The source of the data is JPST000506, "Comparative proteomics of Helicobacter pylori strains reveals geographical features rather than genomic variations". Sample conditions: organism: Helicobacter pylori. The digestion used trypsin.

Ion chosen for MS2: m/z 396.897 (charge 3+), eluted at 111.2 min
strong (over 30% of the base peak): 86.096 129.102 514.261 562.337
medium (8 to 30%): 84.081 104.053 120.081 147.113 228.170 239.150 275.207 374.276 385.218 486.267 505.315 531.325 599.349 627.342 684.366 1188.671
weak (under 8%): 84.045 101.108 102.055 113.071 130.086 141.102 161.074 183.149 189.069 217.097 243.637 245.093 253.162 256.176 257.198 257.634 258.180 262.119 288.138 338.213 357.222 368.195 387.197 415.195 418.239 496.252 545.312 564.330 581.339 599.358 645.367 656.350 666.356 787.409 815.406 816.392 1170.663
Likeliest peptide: VREELGMVKK, 0.99
Modifications: none
Theoretical neutral mass: 1187.6696 Da
Matched intensity: 92%
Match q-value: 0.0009
Organism: Helicobacter pylori
Residues the ladder does not order: none
Marked peaks: E-H2O immonium = 84.045, K-NH3 immonium = 84.081, L/I immonium = 86.096, K immonium = 101.108, E immonium = 102.055, M immonium = 104.053, b2-NH3^2 = 120.081, y1-H2O = 129.102, y1-NH3 = 130.086, y1 = 147.113, internal GM-CO = 161.074, internal GM = 189.069, internal VK = 228.170, b2-NH3 = 239.150, y4^2 = 253.162, b2 = 256.176, y2-H2O = 257.198, b4^2 = 257.634, y2-NH3 = 258.180, y2 = 275.207, internal GMV = 288.138, y6^2 = 338.213, a3 = 357.222, b3-NH3 = 368.195, y3 = 374.276, b3 = 385.218, internal REE = 415.195, a4 = 486.267, b4-H2O = 496.252, y4 = 505.315, b4 = 514.261, y9^2 = 545.312, y5 = 562.337, a5 = 599.349, b5 = 627.342, b6-H2O = 666.356, b6 = 684.366, a7 = 787.409, b7 = 815.406, p = 1188.671